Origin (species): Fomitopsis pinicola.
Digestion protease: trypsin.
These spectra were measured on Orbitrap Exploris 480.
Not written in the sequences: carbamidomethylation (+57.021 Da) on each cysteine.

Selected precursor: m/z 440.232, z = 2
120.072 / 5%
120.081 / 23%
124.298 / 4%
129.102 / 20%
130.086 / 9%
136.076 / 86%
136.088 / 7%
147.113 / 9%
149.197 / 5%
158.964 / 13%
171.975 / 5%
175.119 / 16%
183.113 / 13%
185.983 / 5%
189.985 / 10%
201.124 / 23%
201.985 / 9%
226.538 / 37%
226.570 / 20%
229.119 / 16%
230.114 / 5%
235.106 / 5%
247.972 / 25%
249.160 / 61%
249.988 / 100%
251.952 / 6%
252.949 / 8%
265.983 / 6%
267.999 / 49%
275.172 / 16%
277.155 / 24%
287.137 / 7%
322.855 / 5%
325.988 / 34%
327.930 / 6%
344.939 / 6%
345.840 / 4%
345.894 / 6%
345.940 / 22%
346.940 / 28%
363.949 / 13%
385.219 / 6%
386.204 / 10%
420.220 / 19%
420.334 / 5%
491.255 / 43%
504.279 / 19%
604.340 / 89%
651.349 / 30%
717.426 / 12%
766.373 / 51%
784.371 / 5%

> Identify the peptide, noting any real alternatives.
- IDFTQGAK [secure]

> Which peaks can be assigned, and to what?
immonium F = 120.081 | y1-H2O = 129.102 | y1-NH3 = 130.086 | y1 = 147.113 | a2 = 201.124 | b2 = 229.119 | y3 = 275.172 | y4-H2O = 385.219 | y4-NH3 = 386.204 | y5 = 504.279 | y6 = 651.349 | y7 = 766.373
Likely interfering peptide: YLLASSAR/2 at m/z 440.75, with y1 = 175.119 | b2 = 277.155 | y4 = 420.220 | y5 = 491.255 | y6 = 604.340 | y7 = 717.426